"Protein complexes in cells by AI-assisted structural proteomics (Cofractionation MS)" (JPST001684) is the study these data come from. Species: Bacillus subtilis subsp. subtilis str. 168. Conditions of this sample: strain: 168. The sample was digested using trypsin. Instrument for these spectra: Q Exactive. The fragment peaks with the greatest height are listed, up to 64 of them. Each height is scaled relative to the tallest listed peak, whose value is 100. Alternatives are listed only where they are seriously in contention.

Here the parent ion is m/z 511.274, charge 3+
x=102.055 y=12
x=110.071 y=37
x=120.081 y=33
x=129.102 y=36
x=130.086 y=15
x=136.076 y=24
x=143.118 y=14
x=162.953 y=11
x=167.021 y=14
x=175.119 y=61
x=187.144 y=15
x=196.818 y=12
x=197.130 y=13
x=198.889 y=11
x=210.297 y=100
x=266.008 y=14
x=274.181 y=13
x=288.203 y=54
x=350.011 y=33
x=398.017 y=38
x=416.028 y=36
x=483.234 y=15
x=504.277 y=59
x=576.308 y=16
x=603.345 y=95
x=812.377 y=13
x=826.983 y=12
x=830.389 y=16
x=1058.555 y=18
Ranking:
1. ETNRIDTVVSELR	fairly high, 90%
Modified residues: none
Molecular formula: C63H110N20O24
Monoisotopic mass: 1530.8002 Da
Backbone bonds with an ion: 5 of 12
Observed mass: 1530.800 Da
Residues whose order the peaks leave open: E1-T7, S10-E11
Assignments:
603.345 → y5
175.119 → y1
504.277 → y4
288.203 → y2
830.389 → b7
483.234 → b4-H2O
102.055 → a1